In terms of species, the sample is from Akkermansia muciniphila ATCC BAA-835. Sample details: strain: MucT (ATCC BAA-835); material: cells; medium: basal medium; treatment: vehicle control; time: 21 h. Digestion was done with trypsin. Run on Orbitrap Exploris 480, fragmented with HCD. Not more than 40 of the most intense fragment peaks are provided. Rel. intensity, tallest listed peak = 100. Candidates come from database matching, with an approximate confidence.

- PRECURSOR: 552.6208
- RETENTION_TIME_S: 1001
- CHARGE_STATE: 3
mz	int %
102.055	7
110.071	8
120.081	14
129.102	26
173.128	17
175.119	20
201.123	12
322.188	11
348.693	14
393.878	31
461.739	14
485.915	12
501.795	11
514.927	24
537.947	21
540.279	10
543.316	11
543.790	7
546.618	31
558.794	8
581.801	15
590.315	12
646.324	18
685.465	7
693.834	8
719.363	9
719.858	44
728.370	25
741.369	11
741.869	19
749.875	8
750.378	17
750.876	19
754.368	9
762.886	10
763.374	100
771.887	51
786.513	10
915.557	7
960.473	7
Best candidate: ISFETRPERYTTR
Probability correct: 0.99
Mods: none; Precursor error: -1.3 ppm; Organism: Akkermansia muciniphila
Labelled peaks: 763.374 y12-NH3++; 771.887 y12++; 719.858 y11-NH3++; 546.618 p-H2O+++; 728.370 y11++; 514.927 y12+++; 175.119 y1; 741.869 b12++ iso1; 646.324 y10-NH3++; 173.128 a2; 581.801 y9-NH3++; 120.081 immonium F; 348.693 y5++; 461.739 y7++; 201.123 b2; 590.315 y9++; 485.915 y11+++; 741.369 b12++; 762.886 y12-H2O++; 540.279 y4; 719.363 y11-H2O++; 558.794 b9++; 102.055 immonium E; 960.473 b8